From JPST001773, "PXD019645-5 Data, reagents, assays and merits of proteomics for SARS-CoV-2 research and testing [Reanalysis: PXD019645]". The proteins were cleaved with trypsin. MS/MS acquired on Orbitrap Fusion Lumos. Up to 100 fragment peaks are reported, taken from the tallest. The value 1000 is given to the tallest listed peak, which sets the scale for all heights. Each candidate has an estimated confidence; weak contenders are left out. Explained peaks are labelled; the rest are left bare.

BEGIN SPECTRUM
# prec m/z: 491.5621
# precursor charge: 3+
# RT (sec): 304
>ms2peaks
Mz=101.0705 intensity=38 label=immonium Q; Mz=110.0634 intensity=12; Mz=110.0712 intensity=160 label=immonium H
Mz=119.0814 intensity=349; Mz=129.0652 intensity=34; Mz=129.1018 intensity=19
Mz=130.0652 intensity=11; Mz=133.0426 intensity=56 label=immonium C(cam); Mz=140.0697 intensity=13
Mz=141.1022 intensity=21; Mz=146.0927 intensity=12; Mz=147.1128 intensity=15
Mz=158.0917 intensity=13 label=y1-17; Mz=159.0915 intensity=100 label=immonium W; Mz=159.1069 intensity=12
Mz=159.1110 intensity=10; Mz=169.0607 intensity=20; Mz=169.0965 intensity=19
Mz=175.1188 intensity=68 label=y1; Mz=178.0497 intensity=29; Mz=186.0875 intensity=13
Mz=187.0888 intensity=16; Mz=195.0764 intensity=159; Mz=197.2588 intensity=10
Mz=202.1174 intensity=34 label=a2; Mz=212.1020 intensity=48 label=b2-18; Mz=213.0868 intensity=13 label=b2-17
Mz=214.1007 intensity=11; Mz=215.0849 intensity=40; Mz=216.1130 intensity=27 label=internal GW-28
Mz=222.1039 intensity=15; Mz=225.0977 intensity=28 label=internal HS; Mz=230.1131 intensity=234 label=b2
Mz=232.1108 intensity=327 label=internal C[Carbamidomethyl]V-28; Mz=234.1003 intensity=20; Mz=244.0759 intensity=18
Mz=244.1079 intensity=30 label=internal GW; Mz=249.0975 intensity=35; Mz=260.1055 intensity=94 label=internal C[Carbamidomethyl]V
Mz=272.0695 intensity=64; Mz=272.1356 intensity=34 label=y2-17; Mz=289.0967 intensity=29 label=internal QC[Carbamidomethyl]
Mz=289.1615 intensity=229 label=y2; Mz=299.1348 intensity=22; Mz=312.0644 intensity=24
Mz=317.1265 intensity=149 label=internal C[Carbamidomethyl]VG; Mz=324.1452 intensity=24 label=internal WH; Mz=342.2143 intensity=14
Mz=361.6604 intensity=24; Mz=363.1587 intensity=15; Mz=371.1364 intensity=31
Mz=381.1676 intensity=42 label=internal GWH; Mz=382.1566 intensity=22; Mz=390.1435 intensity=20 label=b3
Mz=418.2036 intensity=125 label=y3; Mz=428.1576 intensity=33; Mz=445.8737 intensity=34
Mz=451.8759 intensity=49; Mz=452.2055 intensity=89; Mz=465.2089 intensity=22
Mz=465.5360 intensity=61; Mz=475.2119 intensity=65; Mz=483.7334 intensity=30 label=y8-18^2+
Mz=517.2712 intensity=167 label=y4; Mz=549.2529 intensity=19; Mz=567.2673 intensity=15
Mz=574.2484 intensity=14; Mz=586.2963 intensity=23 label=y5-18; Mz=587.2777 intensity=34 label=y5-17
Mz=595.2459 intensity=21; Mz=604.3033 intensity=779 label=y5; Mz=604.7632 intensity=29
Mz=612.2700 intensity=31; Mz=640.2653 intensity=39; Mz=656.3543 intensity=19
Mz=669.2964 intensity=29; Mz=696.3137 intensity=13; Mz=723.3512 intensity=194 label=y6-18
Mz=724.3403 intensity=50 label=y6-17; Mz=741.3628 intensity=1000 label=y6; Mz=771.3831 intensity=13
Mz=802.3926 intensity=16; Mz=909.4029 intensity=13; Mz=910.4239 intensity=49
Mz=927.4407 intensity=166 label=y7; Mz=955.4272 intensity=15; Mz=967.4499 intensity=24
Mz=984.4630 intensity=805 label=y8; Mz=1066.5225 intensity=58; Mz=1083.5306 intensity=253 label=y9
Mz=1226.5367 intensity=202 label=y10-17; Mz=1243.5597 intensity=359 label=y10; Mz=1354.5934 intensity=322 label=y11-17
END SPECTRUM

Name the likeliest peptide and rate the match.
  TQC[Carbamidomethyl]VGWHSVENR | confident, 99%

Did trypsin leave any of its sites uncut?
No.

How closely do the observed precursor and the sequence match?
The calculated m/z equals 491.5615; accordingly, the error equals +1.2 ppm.